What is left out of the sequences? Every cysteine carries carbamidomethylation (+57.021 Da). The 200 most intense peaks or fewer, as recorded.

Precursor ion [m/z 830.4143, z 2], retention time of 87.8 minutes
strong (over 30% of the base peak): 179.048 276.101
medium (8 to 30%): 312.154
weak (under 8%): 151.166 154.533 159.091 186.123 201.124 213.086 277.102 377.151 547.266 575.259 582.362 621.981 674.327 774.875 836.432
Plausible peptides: {"GKIPDVPGFSWVTPC": "about even, 45%", "other": "about even, 55%"}
Measured neutral mass: 1658.814 Da
What each peak is: 159.091 [Imm-W], 179.048 [y1], 186.123 [b2], 201.124 [internal VT], 213.086 [internal PD], 276.101 [y2], 277.102 [y2 isotope], 312.154 [internal PDV], 377.151 [y3], 575.259 [internal PGFSW], 674.327 [internal PGFSWV]

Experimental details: The sample originates from Homo sapiens. The protease here was trypsin. Data were collected with HCD fragmentation on Q Exactive.